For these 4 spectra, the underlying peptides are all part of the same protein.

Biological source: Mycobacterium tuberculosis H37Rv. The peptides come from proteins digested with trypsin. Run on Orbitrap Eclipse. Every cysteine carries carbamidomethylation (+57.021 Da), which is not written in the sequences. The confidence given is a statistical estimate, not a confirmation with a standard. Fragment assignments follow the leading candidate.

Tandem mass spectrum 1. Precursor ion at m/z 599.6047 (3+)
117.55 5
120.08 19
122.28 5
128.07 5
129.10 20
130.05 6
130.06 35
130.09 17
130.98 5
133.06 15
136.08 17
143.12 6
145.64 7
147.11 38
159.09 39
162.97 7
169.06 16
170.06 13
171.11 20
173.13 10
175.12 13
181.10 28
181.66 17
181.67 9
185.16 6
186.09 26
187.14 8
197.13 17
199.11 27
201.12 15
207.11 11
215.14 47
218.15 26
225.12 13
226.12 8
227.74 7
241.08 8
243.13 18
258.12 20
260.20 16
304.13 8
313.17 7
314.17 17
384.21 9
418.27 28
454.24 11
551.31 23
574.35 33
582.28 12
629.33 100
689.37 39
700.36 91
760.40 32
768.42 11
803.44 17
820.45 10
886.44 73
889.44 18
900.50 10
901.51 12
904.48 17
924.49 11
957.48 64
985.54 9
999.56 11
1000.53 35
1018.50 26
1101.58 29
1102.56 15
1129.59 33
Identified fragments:
- y1 +K, 147.11
- y2 +L, 260.20
- y6, 760.40
- y7 +E, 889.44
- b2 +GQ, 186.09
- y1-H2O, 129.10
- y1-NH3, 130.09
- b2-NH3, 169.06
- imm. Y, 136.08
- imm. W, 159.09
Sequences that fit: {"GQYAETEEEADQWLK": "99%"}
Likely interfering peptide: ELAWAPDEIR/2 at m/z 600.31, with y1 175.12, b2 243.13, b3 314.17, y5 629.33, y6 700.36, y7 886.44, y8 957.48

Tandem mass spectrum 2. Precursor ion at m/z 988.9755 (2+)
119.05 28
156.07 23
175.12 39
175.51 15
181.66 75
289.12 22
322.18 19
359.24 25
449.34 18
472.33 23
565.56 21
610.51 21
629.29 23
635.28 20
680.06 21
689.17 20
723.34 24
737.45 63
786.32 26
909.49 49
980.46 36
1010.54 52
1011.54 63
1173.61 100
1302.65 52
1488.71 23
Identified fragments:
- y1 +R, 175.12
- y3 +AL, 359.24
- y4 +L, 472.33
- y7 +GHA, 737.45
- y9 +GD, 909.49
- y10 +T, 1010.54
- y11 +Y, 1173.61
- y12 +E, 1302.65
- p-NH3^2+, 980.46
- int(SNS), 289.12
- y10 M+1, 1011.54
Sequences that fit: {"VTSNSWEYTGDGHALALR": "99%"}

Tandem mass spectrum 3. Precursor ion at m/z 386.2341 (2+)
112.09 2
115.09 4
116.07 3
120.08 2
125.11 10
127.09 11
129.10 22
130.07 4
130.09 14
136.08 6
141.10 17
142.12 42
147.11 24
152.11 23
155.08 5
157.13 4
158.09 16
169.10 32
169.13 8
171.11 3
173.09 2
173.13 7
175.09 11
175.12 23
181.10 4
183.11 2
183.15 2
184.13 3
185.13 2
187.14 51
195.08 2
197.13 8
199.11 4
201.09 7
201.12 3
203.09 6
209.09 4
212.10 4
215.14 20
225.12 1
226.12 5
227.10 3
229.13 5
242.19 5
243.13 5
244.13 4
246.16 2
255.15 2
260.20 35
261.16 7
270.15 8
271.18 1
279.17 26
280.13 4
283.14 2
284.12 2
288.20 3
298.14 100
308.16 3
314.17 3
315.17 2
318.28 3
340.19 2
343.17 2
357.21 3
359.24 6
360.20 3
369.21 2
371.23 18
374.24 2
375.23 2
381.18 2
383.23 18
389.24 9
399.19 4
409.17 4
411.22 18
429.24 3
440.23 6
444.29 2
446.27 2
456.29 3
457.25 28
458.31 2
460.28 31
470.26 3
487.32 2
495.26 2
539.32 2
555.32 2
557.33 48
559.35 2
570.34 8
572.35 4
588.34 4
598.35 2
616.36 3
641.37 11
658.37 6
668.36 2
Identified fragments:
- y1 +K, 147.11
- y2 +I, 260.20
- y3 +E, 389.24
- y4 +A, 460.28
- y5 +P, 557.33
- y5^2+, 279.17
- y6 +T, 658.37
- b2 +LT, 215.14
- b4 +PA, 383.23
- y1-H2O, 129.10
- y1-NH3, 130.09
- y2-H2O, 242.19
- y3-H2O, 371.23
- y5-H2O, 539.32
- b2-H2O, 197.13
- a2, 187.14
- int(TPA), 270.15
- int(PAE-H2O), 280.13
- int(PAE), 298.14
- int(AEI), 314.17
- int(TPAE), 399.19
- int(PAEI), 411.22
Sequences that fit: {"LTPAEIK": "99%"}
Likely interfering peptide: MALPNAR/2 at m/z 386.71, with y1 175.12, b2 203.09, y2 246.16, y3 360.20, y4 457.25, y5 570.34, y6 641.37

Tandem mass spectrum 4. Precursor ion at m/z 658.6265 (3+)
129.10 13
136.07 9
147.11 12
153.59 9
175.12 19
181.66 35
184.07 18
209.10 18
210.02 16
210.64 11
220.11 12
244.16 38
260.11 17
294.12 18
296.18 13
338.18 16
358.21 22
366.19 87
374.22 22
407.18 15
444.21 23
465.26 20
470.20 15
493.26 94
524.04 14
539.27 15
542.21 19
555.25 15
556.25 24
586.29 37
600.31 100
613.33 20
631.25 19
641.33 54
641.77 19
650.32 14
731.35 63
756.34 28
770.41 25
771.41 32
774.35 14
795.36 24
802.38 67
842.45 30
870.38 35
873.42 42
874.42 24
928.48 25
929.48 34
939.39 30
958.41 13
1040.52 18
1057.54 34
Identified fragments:
- y1 +K, 147.11
- y2 +P, 244.16
- y3 +N, 358.21
- y6 +GNA, 600.31
- y7 +M, 731.35
- y8 +A, 802.38
- y9 +A, 873.42
- b2 +AH, 209.10
- b5 +TVM[+15.9949], 556.25
- b7 +AE, 756.34
- b8^2+ +G, 407.18
- b9 +G, 870.38
- y1-H2O, 129.10
- int(AMG), 260.11
- int(HTV), 338.18
Sequences that fit: {"AHTVM[+15.9949]AEGGCAAAMGNANPK": "99%"}

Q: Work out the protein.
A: Probable succinate dehydrogenase [iron-sulfur subunit] (Succinic dehydrogenase) (Rv0248c, O53670).

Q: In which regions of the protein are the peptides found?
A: AHTVMAEGGCAAAMGNANPK (45-64), VTSNSWEYTGDGHALALR (218-235), GQYAETEEEADQWLK (294-308), LTPAEIK (352-358).

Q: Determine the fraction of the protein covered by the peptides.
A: 60 of 646 residues; coverage 9%.